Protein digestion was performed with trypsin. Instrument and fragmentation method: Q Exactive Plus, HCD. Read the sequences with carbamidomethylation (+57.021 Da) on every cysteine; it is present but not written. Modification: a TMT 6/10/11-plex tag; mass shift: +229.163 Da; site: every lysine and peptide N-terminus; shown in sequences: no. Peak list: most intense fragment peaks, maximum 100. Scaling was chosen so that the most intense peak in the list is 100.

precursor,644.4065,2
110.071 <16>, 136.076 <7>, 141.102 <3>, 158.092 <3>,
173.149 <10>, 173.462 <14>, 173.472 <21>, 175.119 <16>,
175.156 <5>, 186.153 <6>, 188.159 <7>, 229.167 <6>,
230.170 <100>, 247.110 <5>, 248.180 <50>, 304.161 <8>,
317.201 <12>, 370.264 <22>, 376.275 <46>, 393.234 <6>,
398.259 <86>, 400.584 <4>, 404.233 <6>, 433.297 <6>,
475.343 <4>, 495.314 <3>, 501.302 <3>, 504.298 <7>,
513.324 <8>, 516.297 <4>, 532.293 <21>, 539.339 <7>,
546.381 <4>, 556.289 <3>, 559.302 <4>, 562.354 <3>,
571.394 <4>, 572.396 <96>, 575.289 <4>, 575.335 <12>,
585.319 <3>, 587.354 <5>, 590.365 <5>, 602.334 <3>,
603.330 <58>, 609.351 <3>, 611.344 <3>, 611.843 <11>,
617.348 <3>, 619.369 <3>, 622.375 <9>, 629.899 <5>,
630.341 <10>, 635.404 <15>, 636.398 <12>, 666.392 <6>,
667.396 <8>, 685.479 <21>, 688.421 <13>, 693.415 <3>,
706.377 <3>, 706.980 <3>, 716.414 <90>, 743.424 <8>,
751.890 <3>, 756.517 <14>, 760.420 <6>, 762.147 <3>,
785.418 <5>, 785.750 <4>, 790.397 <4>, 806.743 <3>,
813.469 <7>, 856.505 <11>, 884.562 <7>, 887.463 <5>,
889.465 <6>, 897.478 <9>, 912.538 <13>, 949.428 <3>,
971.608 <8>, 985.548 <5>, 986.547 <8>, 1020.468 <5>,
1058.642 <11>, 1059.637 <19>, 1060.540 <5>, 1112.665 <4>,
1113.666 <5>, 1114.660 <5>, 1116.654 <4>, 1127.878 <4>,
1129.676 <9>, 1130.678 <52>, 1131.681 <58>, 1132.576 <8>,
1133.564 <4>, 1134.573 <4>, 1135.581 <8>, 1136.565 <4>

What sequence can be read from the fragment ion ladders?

The neutral mass calculated from the precursor m/z 644.4065 and charge 2+ is 1286.798 Da.

Start at 19.018 (water plus a proton) and follow the y series from the C-terminus:
y1 376.275: +357.257 = K(+229.16)
y2 475.343: +99.068 = V
y3 572.396: +97.053 = P
y4 685.479: +113.083 = L/I
y5 756.517: +71.038 = A
y7 971.608: +215.091 = a gap consistent with N + T, or Q + S
MH+ - last y ion: 316.20 = S with the terminal +229.16

We read the b series from the N-terminus, starting from a proton (1.007):
b1 317.201: +316.194 = S with the terminal +229.16
b2 404.233: +87.032 = S
b3 532.293: +128.060 = Q
b4 603.330: +71.037 = A
b5 716.414: +113.084 = L/I
b6 813.469: +97.055 = P
b7 912.538: +99.069 = V
From the end of the b ladder to the whole peptide (MH+, less water): 357.26 = K(+229.16)

Matched peptide: SSQALPVK. Calculated mass: 1286.796 Da. The ladders do not distinguish L from I.

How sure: firm, 99%
Fragment matches:
230.17 intact tag
317.20 b1
376.28 y1
404.23 b2
475.34 y2
504.30 a3
532.29 b3
572.40 y3
575.34 a4
585.32 b4-H2O
603.33 b4
635.40 prec-H2O++
685.48 y4
688.42 a5
716.41 b5
756.52 y5
813.47 b6
912.54 b7
971.61 y7